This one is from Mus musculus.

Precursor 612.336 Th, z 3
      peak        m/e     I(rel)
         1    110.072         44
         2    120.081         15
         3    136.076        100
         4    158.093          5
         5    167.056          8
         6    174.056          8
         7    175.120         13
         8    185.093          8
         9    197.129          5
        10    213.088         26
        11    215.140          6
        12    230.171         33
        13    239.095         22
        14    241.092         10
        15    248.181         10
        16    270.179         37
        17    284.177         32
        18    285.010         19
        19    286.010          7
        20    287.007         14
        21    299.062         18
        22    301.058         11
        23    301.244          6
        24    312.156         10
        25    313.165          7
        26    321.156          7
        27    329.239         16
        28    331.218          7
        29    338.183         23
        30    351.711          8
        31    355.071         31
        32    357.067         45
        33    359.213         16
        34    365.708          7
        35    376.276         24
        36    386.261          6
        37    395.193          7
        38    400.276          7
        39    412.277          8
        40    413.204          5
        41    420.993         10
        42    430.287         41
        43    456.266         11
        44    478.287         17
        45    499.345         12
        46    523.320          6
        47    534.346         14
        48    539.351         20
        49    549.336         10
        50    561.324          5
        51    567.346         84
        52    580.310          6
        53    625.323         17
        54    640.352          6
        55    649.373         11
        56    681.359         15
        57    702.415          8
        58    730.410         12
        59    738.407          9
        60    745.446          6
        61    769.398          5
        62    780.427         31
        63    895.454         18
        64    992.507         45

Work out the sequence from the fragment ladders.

The precursor m/z of 612.336 at charge 3+ translates to a neutral mass of 1833.986 Da.

y ions, from the C-terminus, starting at water plus a proton (19.018):
y1 175.120: +156.102 = R
y2 338.183: +163.063 = Y
y4 580.310: +242.127 = possibly E + L/I
y5 681.359: +101.049 = T
y6 780.427: +99.068 = V
y7 895.454: +115.027 = perhaps D
y8 992.507: +97.053 = P
Step from the final y ion to the whole peptide (MH+): 842.49 = residues not identified by this step

b ions: N-terminus first, starting mass one proton (1.007):
b1 329.239: +328.232 = V with the terminal +229.16
b2 430.287: +101.048 = T
b3 567.346: +137.059 = H
b4 730.410: +163.064 = Y

From b 730.410, y 992.507 and the neutral mass: 113.08 = L/I

So far the sequence reads [TMT6plex]-VTHYLP(115.027 Da)VT(242.127 Da)YR, with masses in place of the unread parts. Any L could be I.

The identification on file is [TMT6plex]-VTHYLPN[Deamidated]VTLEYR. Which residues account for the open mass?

115.027: N[Deamidated], 115.027 by calculation
242.127: LE, 242.127 by calculation
Whole peptide: calculated 1833.983 Da, measured 1833.986.

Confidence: 99%
What each peak is:
m/z 110.072: imm(H)
m/z 136.076: imm(Y)
m/z 158.093: y1-NH3
m/z 175.120: y1
m/z 185.093: int PN[Deamidated]-CO
m/z 197.129: int TL-H2O
m/z 213.088: int PN[Deamidated]
m/z 215.140: int TL
m/z 230.171: intact tag
m/z 284.177: b3²⁺
m/z 301.244: a1
m/z 312.156: int PN[Deamidated]V
m/z 321.156: y2-NH3
m/z 329.239: b1
m/z 338.183: y2
m/z 365.708: b4²⁺
m/z 412.277: b2-H2O
m/z 413.204: int PN[Deamidated]VT
m/z 430.287: b2
m/z 539.351: a3
m/z 549.336: b3-H2O
m/z 567.346: b3
m/z 580.310: y4
m/z 681.359: y5
m/z 702.415: a4
m/z 730.410: b4
m/z 780.427: y6
m/z 895.454: y7
m/z 992.507: y8